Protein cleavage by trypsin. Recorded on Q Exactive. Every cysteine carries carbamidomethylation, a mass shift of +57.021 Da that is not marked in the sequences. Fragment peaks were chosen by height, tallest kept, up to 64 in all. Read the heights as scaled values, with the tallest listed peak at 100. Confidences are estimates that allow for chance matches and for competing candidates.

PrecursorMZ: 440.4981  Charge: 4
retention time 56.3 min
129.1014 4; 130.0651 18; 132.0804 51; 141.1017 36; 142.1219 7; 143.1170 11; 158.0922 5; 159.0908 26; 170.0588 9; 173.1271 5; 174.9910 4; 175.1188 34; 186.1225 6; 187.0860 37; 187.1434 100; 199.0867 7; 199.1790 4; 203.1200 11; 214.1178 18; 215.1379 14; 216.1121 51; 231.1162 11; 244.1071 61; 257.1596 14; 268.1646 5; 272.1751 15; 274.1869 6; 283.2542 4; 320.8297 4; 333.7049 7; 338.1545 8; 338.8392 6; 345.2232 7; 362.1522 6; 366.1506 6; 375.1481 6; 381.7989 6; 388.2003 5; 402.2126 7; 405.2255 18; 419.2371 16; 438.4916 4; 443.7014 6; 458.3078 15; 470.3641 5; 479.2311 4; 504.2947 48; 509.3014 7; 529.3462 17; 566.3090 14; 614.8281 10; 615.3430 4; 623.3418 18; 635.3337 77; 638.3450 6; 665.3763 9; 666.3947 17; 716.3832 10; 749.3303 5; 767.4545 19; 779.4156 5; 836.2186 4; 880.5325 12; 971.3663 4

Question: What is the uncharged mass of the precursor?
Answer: The expression (m/z − 1.00728) × 4 evaluates to 1757.963 Da.

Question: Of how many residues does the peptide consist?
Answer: The peptide is 16 residues long.

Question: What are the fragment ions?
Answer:
y1 +R 175.12
y2 +V 274.19
y3 +A 345.22
y4 +L 458.31
y5 +A 529.35
y6 +H 666.39
y6(2+) 333.70
y7 +T 767.45
y8 +L 880.53
y9(2+) +H 509.30
y12(2+) +GGN 623.34
y13(2+) +W 716.38
b2 +TI 215.14
y1-17 158.09
y2-17 257.16
y12-17(2+) 614.83
a2 187.14
int. GGNH 366.15
imm. W 159.09

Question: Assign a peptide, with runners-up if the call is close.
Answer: TILWGGNHLTHALAVR
Confidence: very strong
Apparently also in the isolation window: GWMVMVR (2+), giving b2 244.11, b3 375.15, y3 405.23, y4 504.29, y5 635.33